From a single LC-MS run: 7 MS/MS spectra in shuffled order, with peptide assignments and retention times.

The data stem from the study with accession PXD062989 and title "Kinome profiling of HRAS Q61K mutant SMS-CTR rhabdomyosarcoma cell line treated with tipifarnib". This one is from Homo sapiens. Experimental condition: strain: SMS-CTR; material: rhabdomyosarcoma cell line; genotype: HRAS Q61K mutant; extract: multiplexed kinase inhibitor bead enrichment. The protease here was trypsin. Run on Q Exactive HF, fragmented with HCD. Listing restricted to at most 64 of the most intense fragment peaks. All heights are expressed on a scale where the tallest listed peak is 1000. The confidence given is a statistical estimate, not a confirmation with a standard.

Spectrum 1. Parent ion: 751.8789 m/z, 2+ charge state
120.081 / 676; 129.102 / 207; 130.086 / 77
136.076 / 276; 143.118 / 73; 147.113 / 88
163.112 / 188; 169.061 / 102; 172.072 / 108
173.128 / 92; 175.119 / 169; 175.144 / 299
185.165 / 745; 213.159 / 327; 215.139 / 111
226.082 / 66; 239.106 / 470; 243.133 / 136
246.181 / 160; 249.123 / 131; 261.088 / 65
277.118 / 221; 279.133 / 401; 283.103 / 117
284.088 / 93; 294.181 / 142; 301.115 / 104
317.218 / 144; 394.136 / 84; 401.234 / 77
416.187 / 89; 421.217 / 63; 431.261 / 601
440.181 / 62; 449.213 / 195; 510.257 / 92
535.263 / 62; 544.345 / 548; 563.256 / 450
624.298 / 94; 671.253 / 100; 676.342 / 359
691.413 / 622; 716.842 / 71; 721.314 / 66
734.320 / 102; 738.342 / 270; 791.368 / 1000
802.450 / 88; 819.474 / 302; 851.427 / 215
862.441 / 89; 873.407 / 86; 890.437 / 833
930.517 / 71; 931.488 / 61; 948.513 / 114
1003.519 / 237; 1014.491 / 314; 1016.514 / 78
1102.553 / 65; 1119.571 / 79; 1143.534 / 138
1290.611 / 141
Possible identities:
#1 LVFEYINNTDFK (0.99)
Fragment ions:
120.081 / 676 Imm-F; 129.102 / 207 y1-H2O; 130.086 / 77 y1-NH3
136.076 / 276 Imm-Y; 143.118 / 73 n/a; 147.113 / 88 y1
163.112 / 188 n/a; 169.061 / 102 n/a; 172.072 / 108 n/a
173.128 / 92 n/a; 175.119 / 169 n/a; 175.144 / 299 n/a
185.165 / 745 a2; 213.159 / 327 b2; 215.139 / 111 n/a
226.082 / 66 n/a; 239.106 / 470 n/a; 243.133 / 136 n/a
246.181 / 160 n/a; 249.123 / 131 n/a; 261.088 / 65 n/a
277.118 / 221 n/a; 279.133 / 401 n/a; 283.103 / 117 n/a
284.088 / 93 n/a; 294.181 / 142 y2; 301.115 / 104 n/a
317.218 / 144 n/a; 394.136 / 84 n/a; 401.234 / 77 n/a
416.187 / 89 n/a; 421.217 / 63 n/a; 431.261 / 601 n/a
440.181 / 62 FEY internal; 449.213 / 195 n/a; 510.257 / 92 y4
535.263 / 62 n/a; 544.345 / 548 n/a; 563.256 / 450 n/a
624.298 / 94 y5; 671.253 / 100 n/a; 676.342 / 359 n/a
691.413 / 622 n/a; 716.842 / 71 n/a; 721.314 / 66 y6-NH3
734.320 / 102 n/a; 738.342 / 270 y6; 791.368 / 1000 n/a
802.450 / 88 n/a; 819.474 / 302 n/a; 851.427 / 215 y7
862.441 / 89 b7-NH3; 873.407 / 86 n/a; 890.437 / 833 n/a
930.517 / 71 n/a; 931.488 / 61 n/a; 948.513 / 114 n/a
1003.519 / 237 n/a; 1014.491 / 314 y8; 1016.514 / 78 n/a
1102.553 / 65 n/a; 1119.571 / 79 n/a; 1143.534 / 138 y9
1290.611 / 141 y10
RT (min): 84.8

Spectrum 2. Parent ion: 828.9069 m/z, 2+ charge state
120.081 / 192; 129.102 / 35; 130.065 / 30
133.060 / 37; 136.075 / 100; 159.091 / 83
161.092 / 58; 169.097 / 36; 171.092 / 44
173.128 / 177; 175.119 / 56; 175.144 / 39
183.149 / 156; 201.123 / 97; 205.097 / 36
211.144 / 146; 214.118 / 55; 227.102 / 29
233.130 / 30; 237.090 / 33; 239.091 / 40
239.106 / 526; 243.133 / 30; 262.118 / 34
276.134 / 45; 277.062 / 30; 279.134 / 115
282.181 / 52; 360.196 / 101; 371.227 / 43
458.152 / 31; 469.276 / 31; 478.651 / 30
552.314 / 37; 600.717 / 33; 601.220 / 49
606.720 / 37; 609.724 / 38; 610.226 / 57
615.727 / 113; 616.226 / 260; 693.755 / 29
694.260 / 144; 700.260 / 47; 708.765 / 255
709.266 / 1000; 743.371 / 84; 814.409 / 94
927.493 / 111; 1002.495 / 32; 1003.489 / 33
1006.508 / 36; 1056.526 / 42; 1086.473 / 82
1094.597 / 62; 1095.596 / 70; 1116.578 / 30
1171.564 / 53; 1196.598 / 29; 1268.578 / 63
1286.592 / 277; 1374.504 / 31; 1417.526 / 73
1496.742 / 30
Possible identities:
#1 TVLEHYALEDDPLAA (0.99)
Fragment ions:
120.081 / 192 n/a; 129.102 / 35 n/a; 130.065 / 30 n/a
133.060 / 37 n/a; 136.075 / 100 Imm-Y; 159.091 / 83 n/a
161.092 / 58 y2; 169.097 / 36 n/a; 171.092 / 44 n/a
173.128 / 177 a2; 175.119 / 56 n/a; 175.144 / 39 n/a
183.149 / 156 n/a; 201.123 / 97 b2; 205.097 / 36 n/a
211.144 / 146 n/a; 214.118 / 55 n/a; 227.102 / 29 n/a
233.130 / 30 n/a; 237.090 / 33 n/a; 239.091 / 40 n/a
239.106 / 526 n/a; 243.133 / 30 n/a; 262.118 / 34 n/a
276.134 / 45 n/a; 277.062 / 30 n/a; 279.134 / 115 n/a
282.181 / 52 PLA internal; 360.196 / 101 n/a; 371.227 / 43 y4
458.152 / 31 n/a; 469.276 / 31 n/a; 478.651 / 30 n/a
552.314 / 37 n/a; 600.717 / 33 n/a; 601.220 / 49 n/a
606.720 / 37 n/a; 609.724 / 38 n/a; 610.226 / 57 n/a
615.727 / 113 n/a; 616.226 / 260 n/a; 693.755 / 29 n/a
694.260 / 144 n/a; 700.260 / 47 n/a; 708.765 / 255 n/a
709.266 / 1000 n/a; 743.371 / 84 b6; 814.409 / 94 b7
927.493 / 111 b8; 1002.495 / 32 n/a; 1003.489 / 33 n/a
1006.508 / 36 n/a; 1056.526 / 42 b9; 1086.473 / 82 n/a
1094.597 / 62 n/a; 1095.596 / 70 n/a; 1116.578 / 30 n/a
1171.564 / 53 b10; 1196.598 / 29 n/a; 1268.578 / 63 b11-H2O
1286.592 / 277 b11; 1374.504 / 31 n/a; 1417.526 / 73 n/a
1496.742 / 30 n/a
RT (min): 83.0

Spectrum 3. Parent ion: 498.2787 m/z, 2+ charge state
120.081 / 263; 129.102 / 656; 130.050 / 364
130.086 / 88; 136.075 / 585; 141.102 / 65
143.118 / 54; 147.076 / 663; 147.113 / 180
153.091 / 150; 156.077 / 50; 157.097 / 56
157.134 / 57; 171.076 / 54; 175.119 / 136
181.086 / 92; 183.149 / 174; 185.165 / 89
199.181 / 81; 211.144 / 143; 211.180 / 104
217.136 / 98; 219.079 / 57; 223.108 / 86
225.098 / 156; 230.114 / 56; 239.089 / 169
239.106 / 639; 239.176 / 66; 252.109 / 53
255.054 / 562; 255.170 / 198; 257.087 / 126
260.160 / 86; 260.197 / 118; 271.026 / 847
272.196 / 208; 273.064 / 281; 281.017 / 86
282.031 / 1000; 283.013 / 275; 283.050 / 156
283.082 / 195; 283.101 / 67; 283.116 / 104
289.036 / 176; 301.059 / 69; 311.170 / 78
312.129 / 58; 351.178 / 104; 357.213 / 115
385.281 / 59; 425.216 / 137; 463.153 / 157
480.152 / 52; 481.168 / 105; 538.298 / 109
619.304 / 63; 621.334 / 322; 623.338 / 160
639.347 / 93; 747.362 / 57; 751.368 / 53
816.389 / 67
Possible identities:
#1 HSSLITPLQ (0.99)
Fragment ions:
120.081 / 263 n/a; 129.102 / 656 n/a; 130.050 / 364 y1-NH3
130.086 / 88 n/a; 136.075 / 585 n/a; 141.102 / 65 n/a
143.118 / 54 n/a; 147.076 / 663 y1; 147.113 / 180 n/a
153.091 / 150 n/a; 156.077 / 50 n/a; 157.097 / 56 n/a
157.134 / 57 n/a; 171.076 / 54 n/a; 175.119 / 136 n/a
181.086 / 92 n/a; 183.149 / 174 n/a; 185.165 / 89 n/a
199.181 / 81 n/a; 211.144 / 143 n/a; 211.180 / 104 n/a
217.136 / 98 n/a; 219.079 / 57 n/a; 223.108 / 86 n/a
225.098 / 156 b2; 230.114 / 56 n/a; 239.089 / 169 n/a
239.106 / 639 n/a; 239.176 / 66 n/a; 252.109 / 53 n/a
255.054 / 562 n/a; 255.170 / 198 n/a; 257.087 / 126 n/a
260.160 / 86 y2; 260.197 / 118 n/a; 271.026 / 847 n/a
272.196 / 208 n/a; 273.064 / 281 n/a; 281.017 / 86 n/a
282.031 / 1000 n/a; 283.013 / 275 n/a; 283.050 / 156 n/a
283.082 / 195 n/a; 283.101 / 67 n/a; 283.116 / 104 n/a
289.036 / 176 n/a; 301.059 / 69 n/a; 311.170 / 78 b6-H2O²⁺
312.129 / 58 b3; 351.178 / 104 n/a; 357.213 / 115 y3
385.281 / 59 n/a; 425.216 / 137 b4; 463.153 / 157 n/a
480.152 / 52 n/a; 481.168 / 105 n/a; 538.298 / 109 b5
619.304 / 63 n/a; 621.334 / 322 b6-H2O; 623.338 / 160 n/a
639.347 / 93 b6; 747.362 / 57 n/a; 751.368 / 53 n/a
816.389 / 67 n/a
RT (min): 39.2

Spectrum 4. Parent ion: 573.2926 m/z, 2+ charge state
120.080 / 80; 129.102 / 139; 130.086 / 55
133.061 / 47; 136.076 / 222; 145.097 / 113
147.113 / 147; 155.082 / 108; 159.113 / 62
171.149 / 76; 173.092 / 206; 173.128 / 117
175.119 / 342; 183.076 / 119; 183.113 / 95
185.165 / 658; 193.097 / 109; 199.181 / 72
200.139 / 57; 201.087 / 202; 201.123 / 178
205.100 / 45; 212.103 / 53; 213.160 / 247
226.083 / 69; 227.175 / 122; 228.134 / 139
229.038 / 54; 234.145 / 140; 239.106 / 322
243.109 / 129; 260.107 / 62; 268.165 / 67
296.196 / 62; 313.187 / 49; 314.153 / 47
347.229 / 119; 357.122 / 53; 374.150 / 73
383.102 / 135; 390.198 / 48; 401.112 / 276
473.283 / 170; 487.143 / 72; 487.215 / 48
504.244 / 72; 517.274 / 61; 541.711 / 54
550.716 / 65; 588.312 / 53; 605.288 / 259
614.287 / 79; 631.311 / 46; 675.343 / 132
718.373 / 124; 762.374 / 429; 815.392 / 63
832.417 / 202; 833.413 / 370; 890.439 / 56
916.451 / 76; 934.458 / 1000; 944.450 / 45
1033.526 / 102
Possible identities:
#1 EAINITNNEK (0.99)
Fragment ions:
120.080 / 80 n/a; 129.102 / 139 y1-H2O; 130.086 / 55 y1-NH3
133.061 / 47 n/a; 136.076 / 222 n/a; 145.097 / 113 n/a
147.113 / 147 y1; 155.082 / 108 n/a; 159.113 / 62 n/a
171.149 / 76 n/a; 173.092 / 206 a2; 173.128 / 117 n/a
175.119 / 342 n/a; 183.076 / 119 b2-H2O; 183.113 / 95 n/a
185.165 / 658 n/a; 193.097 / 109 n/a; 199.181 / 72 n/a
200.139 / 57 n/a; 201.087 / 202 b2; 201.123 / 178 n/a
205.100 / 45 n/a; 212.103 / 53 n/a; 213.160 / 247 n/a
226.083 / 69 n/a; 227.175 / 122 n/a; 228.134 / 139 n/a
229.038 / 54 n/a; 234.145 / 140 n/a; 239.106 / 322 n/a
243.109 / 129 n/a; 260.107 / 62 n/a; 268.165 / 67 n/a
296.196 / 62 n/a; 313.187 / 49 n/a; 314.153 / 47 n/a
347.229 / 119 n/a; 357.122 / 53 n/a; 374.150 / 73 n/a
383.102 / 135 n/a; 390.198 / 48 y3; 401.112 / 276 n/a
473.283 / 170 n/a; 487.143 / 72 n/a; 487.215 / 48 y4-NH3
504.244 / 72 y4; 517.274 / 61 n/a; 541.711 / 54 n/a
550.716 / 65 n/a; 588.312 / 53 n/a; 605.288 / 259 y5
614.287 / 79 n/a; 631.311 / 46 n/a; 675.343 / 132 n/a
718.373 / 124 y6; 762.374 / 429 n/a; 815.392 / 63 y7-NH3
832.417 / 202 y7; 833.413 / 370 n/a; 890.439 / 56 n/a
916.451 / 76 n/a; 934.458 / 1000 n/a; 944.450 / 45 n/a
1033.526 / 102 n/a
RT (min): 24.4

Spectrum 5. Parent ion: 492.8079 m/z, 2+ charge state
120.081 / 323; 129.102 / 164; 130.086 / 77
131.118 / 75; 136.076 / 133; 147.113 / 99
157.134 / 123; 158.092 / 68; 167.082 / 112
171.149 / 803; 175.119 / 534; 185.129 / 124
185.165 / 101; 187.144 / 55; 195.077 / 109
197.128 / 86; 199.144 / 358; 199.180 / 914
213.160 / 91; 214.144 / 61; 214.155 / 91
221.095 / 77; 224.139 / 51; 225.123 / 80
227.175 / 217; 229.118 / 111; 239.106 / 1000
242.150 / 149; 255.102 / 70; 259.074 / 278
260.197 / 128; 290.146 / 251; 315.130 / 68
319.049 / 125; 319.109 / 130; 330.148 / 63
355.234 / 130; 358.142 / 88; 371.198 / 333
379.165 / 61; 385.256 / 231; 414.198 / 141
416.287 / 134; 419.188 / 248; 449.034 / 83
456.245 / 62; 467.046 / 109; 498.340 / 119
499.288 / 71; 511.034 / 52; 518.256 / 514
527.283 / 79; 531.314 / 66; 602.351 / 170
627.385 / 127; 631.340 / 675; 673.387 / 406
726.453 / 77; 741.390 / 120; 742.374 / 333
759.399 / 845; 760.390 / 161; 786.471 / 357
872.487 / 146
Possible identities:
#1 VVIAADGVLK (0.99)
Fragment ions:
120.081 / 323 n/a; 129.102 / 164 y1-H2O; 130.086 / 77 y1-NH3
131.118 / 75 n/a; 136.076 / 133 n/a; 147.113 / 99 y1
157.134 / 123 n/a; 158.092 / 68 n/a; 167.082 / 112 n/a
171.149 / 803 a2; 175.119 / 534 n/a; 185.129 / 124 n/a
185.165 / 101 n/a; 187.144 / 55 n/a; 195.077 / 109 n/a
197.128 / 86 n/a; 199.144 / 358 b2; 199.180 / 914 n/a
213.160 / 91 n/a; 214.144 / 61 n/a; 214.155 / 91 n/a
221.095 / 77 n/a; 224.139 / 51 n/a; 225.123 / 80 n/a
227.175 / 217 n/a; 229.118 / 111 n/a; 239.106 / 1000 n/a
242.150 / 149 n/a; 255.102 / 70 n/a; 259.074 / 278 n/a
260.197 / 128 y2; 290.146 / 251 n/a; 315.130 / 68 n/a
319.049 / 125 n/a; 319.109 / 130 n/a; 330.148 / 63 n/a
355.234 / 130 n/a; 358.142 / 88 n/a; 371.198 / 333 n/a
379.165 / 61 n/a; 385.256 / 231 n/a; 414.198 / 141 n/a
416.287 / 134 y4; 419.188 / 248 n/a; 449.034 / 83 n/a
456.245 / 62 n/a; 467.046 / 109 n/a; 498.340 / 119 n/a
499.288 / 71 n/a; 511.034 / 52 n/a; 518.256 / 514 n/a
527.283 / 79 n/a; 531.314 / 66 y5; 602.351 / 170 y6
627.385 / 127 n/a; 631.340 / 675 n/a; 673.387 / 406 y7
726.453 / 77 n/a; 741.390 / 120 n/a; 742.374 / 333 n/a
759.399 / 845 n/a; 760.390 / 161 n/a; 786.471 / 357 y8
872.487 / 146 n/a
RT (min): 42.0

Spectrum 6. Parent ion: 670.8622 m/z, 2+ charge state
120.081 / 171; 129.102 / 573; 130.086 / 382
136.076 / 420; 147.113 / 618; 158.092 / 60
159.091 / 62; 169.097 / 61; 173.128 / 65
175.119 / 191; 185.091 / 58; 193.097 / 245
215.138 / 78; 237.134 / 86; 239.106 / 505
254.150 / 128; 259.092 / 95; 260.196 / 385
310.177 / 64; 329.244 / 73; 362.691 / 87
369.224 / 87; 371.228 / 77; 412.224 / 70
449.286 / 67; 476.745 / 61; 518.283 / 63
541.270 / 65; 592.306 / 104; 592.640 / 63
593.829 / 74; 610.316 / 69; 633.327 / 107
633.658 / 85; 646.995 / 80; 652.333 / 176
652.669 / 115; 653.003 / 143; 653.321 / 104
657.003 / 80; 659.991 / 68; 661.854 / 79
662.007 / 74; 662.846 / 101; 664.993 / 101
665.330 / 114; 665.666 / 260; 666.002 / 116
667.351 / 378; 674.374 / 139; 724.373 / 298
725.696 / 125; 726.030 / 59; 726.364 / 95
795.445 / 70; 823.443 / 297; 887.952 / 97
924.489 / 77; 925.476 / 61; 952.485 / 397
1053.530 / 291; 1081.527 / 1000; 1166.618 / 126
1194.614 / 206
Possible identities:
#1 RLGAGPDGVEEIK (0.99)
Fragment ions:
120.081 / 171 n/a; 129.102 / 573 y1-H2O; 130.086 / 382 y1-NH3
136.076 / 420 n/a; 147.113 / 618 y1; 158.092 / 60 n/a
159.091 / 62 n/a; 169.097 / 61 n/a; 173.128 / 65 n/a
175.119 / 191 n/a; 185.091 / 58 n/a; 193.097 / 245 n/a
215.138 / 78 n/a; 237.134 / 86 n/a; 239.106 / 505 n/a
254.150 / 128 n/a; 259.092 / 95 EE internal; 260.196 / 385 y2
310.177 / 64 n/a; 329.244 / 73 n/a; 362.691 / 87 b8²⁺
369.224 / 87 n/a; 371.228 / 77 y3-H2O; 412.224 / 70 b9²⁺
449.286 / 67 n/a; 476.745 / 61 b10²⁺; 518.283 / 63 y4
541.270 / 65 b11²⁺; 592.306 / 104 n/a; 592.640 / 63 n/a
593.829 / 74 n/a; 610.316 / 69 n/a; 633.327 / 107 n/a
633.658 / 85 n/a; 646.995 / 80 n/a; 652.333 / 176 n/a
652.669 / 115 n/a; 653.003 / 143 n/a; 653.321 / 104 n/a
657.003 / 80 n/a; 659.991 / 68 n/a; 661.854 / 79 p-H2O²⁺
662.007 / 74 n/a; 662.846 / 101 n/a; 664.993 / 101 n/a
665.330 / 114 n/a; 665.666 / 260 n/a; 666.002 / 116 n/a
667.351 / 378 b7; 674.374 / 139 y6; 724.373 / 298 b8
725.696 / 125 n/a; 726.030 / 59 n/a; 726.364 / 95 n/a
795.445 / 70 a9; 823.443 / 297 b9; 887.952 / 97 n/a
924.489 / 77 a10; 925.476 / 61 n/a; 952.485 / 397 b10
1053.530 / 291 y11-H2O; 1081.527 / 1000 b11; 1166.618 / 126 a12
1194.614 / 206 b12
RT (min): 26.4

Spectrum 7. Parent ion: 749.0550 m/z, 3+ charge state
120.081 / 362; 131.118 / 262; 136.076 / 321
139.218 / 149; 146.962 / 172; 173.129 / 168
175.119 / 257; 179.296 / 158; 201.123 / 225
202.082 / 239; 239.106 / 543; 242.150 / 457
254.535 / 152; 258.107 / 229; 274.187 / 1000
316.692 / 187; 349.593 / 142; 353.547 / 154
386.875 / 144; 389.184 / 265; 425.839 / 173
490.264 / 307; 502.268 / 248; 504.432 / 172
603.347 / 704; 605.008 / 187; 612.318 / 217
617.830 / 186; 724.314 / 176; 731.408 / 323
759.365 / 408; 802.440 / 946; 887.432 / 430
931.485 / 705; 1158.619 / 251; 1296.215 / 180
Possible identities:
#1 LQM[+15.9949]IQEQISNLEAQITDVR (0.99)
Fragment ions:
120.081 / 362 n/a; 131.118 / 262 n/a; 136.076 / 321 n/a
139.218 / 149 n/a; 146.962 / 172 n/a; 173.129 / 168 IS-CO internal
175.119 / 257 y1; 179.296 / 158 n/a; 201.123 / 225 IS internal
202.082 / 239 SN internal; 239.106 / 543 n/a; 242.150 / 457 b2
254.535 / 152 n/a; 258.107 / 229 QE internal; 274.187 / 1000 y2
316.692 / 187 n/a; 349.593 / 142 n/a; 353.547 / 154 n/a
386.875 / 144 n/a; 389.184 / 265 b3; 425.839 / 173 n/a
490.264 / 307 y4; 502.268 / 248 b4; 504.432 / 172 n/a
603.347 / 704 y5; 605.008 / 187 n/a; 612.318 / 217 b5-H2O
617.830 / 186 n/a; 724.314 / 176 n/a; 731.408 / 323 y6
759.365 / 408 b6; 802.440 / 946 y7; 887.432 / 430 b7
931.485 / 705 y8; 1158.619 / 251 y10; 1296.215 / 180 n/a
RT (min): 112.2